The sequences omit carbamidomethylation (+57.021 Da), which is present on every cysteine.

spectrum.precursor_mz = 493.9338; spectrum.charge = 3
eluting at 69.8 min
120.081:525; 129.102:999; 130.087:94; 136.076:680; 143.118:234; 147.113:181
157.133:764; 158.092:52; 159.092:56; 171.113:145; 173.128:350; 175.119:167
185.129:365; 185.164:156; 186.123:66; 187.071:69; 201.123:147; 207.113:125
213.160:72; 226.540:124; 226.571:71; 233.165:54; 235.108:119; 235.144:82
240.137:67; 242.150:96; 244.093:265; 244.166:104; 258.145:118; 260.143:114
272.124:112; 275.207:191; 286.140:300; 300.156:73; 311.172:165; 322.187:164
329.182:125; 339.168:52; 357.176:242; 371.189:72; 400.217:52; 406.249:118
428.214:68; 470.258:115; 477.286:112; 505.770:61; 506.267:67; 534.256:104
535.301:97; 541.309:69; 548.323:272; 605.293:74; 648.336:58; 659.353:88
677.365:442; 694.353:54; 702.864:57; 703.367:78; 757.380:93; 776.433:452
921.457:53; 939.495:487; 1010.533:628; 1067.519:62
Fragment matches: 129.102 is y1-H2O+; 130.087 is y1-NH3+; 136.076 is imm. Y; 143.118 is internal GI-CO; 147.113 is y1+; 157.133 is a2+; 171.113 is internal GI; 185.129 is b2+; 187.071 is internal AD; 207.113 is internal AY-CO; 235.108 is internal AY; 242.150 is internal GIA; 244.093 is internal ADG; 260.143 is internal MK; 272.124 is internal EAA; 275.207 is y2+; 286.140 is internal DGI; 300.156 is b3+; 329.182 is a4+; 339.168 is b4-H2O+; 357.176 is b4+; 371.189 is internal VEAA; 406.249 is y3+; 470.258 is b5+; 477.286 is y4+; 505.770 is y9++; 506.267 is y9++ 13C; 548.323 is y5+; 648.336 is y12++; 659.353 is y6-H2O+; 677.365 is y6+; 776.433 is y7+; 939.495 is y8+; 1010.533 is y9+
Candidates:
#1 LADGIAYVEAAMKK (confidence 0.99)
Mods: none
Elemental formula: C66H110N16O20S
Theoretical neutral mass: 1478.7803 Da
Source protein: methylmalonyl-CoA mutase (Ferpe_2025, H9UEX9)
Protein positions: 254-267
Peptide ends: one end was not made by the enzyme
Residues whose order the peaks leave open: L1-A2

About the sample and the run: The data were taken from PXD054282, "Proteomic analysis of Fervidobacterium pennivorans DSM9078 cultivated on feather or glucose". The biological material was derived from Fervidobacterium pennivorans DSM 9078. The sample: strain: DSM 9078; genome: CP003260. Cleaved with trypsin. Mass spectrometer used: Orbitrap Exploris 480.